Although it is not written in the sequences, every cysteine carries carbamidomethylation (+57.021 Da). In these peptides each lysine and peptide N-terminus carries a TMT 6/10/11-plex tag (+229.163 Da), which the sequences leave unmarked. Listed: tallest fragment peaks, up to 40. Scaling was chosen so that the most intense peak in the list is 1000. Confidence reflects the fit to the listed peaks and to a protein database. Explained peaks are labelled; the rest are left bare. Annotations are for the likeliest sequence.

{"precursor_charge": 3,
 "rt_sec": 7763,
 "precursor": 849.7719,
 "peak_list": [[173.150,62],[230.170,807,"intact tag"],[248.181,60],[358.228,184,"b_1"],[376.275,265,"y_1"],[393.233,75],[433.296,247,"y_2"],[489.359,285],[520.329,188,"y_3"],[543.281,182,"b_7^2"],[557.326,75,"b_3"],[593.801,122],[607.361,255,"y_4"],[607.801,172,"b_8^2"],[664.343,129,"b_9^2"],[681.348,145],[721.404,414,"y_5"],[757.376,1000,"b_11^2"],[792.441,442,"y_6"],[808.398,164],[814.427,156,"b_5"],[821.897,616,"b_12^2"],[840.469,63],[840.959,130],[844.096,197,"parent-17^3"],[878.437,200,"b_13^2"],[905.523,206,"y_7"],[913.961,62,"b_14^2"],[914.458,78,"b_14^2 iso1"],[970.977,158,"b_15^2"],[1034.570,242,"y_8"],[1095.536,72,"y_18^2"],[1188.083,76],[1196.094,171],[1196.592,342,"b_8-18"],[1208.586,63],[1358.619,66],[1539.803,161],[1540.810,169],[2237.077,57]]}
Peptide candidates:
- QAQQERDELADEIANSSGK	almost certain, 99%
Mods: only the fixed ones; Monoisotopic mass: 2546.2978 Da; Mass error: -1.5 ppm; Share of listed intensity explained: 78%; Backbone bonds with an ion: 14 of 18; Neutral mass: 2546.294 Da; Order not fixed by the main ion series: A2-Q3, Q4-E5, R6-D7, A10-D11

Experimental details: Material from Homo sapiens was analysed. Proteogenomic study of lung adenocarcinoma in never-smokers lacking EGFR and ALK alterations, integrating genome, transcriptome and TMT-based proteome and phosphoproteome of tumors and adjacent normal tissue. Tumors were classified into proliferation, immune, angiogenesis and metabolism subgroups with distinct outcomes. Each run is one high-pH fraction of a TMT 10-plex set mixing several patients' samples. Experimental condition: material: lung tissue; clinical group: never-smoker lung adenocarcinoma without EGFR or ALK alteration; extract: tryptic peptides, high-pH reversed-phase fraction, global proteome; fraction: 10. Digestion enzyme: trypsin. Mass spectrometer: Q Exactive. Fragmentation method: HCD.